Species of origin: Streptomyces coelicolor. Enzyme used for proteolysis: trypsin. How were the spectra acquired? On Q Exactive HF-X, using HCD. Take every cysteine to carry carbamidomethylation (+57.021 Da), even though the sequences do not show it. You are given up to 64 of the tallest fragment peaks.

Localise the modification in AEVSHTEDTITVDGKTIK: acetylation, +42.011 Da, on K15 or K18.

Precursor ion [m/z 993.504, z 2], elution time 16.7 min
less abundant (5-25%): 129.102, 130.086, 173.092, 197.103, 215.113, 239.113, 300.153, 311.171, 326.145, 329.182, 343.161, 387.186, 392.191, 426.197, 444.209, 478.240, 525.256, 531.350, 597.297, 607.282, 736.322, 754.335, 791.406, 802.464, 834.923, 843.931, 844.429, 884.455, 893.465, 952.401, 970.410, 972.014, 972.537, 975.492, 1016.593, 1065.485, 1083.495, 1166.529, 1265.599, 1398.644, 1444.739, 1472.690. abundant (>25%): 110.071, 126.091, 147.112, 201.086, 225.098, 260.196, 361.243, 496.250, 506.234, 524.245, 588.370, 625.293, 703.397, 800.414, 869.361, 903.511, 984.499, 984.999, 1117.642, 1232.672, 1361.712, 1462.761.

A modification at K15 accounts for y1 at 147.112, y2 at 260.196 and y3 at 361.243, whereas one at K18 does not. The modification lies on K15, hence AEVSHTEDTITVDGK(ac)TIK.

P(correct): 99%
Fragment ions: 110.071 [Imm-H], 126.091 [Imm-K(ac)-NH3], 129.102 [y1-H2O], 130.086 [y1-NH3], 147.112 [y1], 173.092 [a2], 197.103 [internal SH-CO], 201.086 [b2], 225.098 [internal SH], 239.113 [internal HT], 260.196 [y2], 300.153 [b3], 311.171 [internal GK(ac)T-H2O], 326.145 [internal SHT], 329.182 [internal GK(ac)T], 343.161 [internal DGK(ac)], 361.243 [y3], 387.186 [b4], 444.209 [internal DGK(ac)T], 496.250 [a5], 506.234 [b5-H2O], 524.245 [b5], 531.350 [y4], 588.370 [y5], 597.297 [a6], 607.282 [b6-H2O], 625.293 [b6], 703.397 [y6], 736.322 [b7-H2O], 754.335 [b7], 791.406 [y14-H2O²⁺], 800.414 [y14²⁺], 802.464 [y7], 834.923 [y15-H2O²⁺], 843.931 [y15²⁺], 844.429 [y15²⁺ M+1], 869.361 [b8], 884.455 [y16-H2O²⁺], 893.465 [y16²⁺], 903.511 [y8], 952.401 [b9-H2O], 970.410 [b9], 984.499 [p-H2O²⁺], 984.999 [p-H2O²⁺ M+1], 1016.593 [y9], 1065.485 [b10-H2O], 1083.495 [b10], 1117.642 [y10], 1166.529 [b11-H2O], 1232.672 [y11], 1265.599 [b12-H2O], 1361.712 [y12], 1398.644 [b13], 1444.739 [y13-H2O], 1462.761 [y13]